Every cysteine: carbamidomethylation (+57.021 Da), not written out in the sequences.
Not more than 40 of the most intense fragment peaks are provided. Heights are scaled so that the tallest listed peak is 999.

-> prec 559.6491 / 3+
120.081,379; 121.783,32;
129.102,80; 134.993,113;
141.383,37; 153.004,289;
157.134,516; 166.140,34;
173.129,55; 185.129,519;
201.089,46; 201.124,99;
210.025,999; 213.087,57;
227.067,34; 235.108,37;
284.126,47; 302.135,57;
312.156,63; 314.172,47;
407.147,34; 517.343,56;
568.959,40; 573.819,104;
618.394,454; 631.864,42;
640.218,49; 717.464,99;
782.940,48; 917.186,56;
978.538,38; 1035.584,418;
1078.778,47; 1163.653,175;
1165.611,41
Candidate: LAETVQGNFVTTLRK (prob. 99%)
Monoisotopic mass: 1675.9257 Da; Bonds covered: 8 of 14; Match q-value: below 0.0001; Residues whose order the peaks leave open: L1-A2, G7-F9, T12-K15
Peak annotations:
- 120.08: immonium F
- 129.10: y1-H2O
- 157.13: a2
- 173.13: internal TV-CO
- 185.13: b2
- 201.09: internal AE
- 201.12: internal TV
- 284.13: internal AET-H2O
- 302.14: internal AET
- 314.17: b3
- 517.34: y4
- 573.82: y10-NH3^2
- 618.39: y5
- 631.86: y11^2
- 717.46: y6
- 1035.58: y9
- 1163.65: y10

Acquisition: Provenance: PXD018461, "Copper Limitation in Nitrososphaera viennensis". Species: Nitrososphaera viennensis EN76. Sample conditions: strain: EN76; material: cells; treatment: copper limitation (TETA chelator); time: 13 days; extract: TRIzol protein extract. Enzymatic digestion was performed using trypsin. Recorded on Q Exactive Plus. Where isotope peaks gave a fragment's charge, it was converted to its singly charged m/z.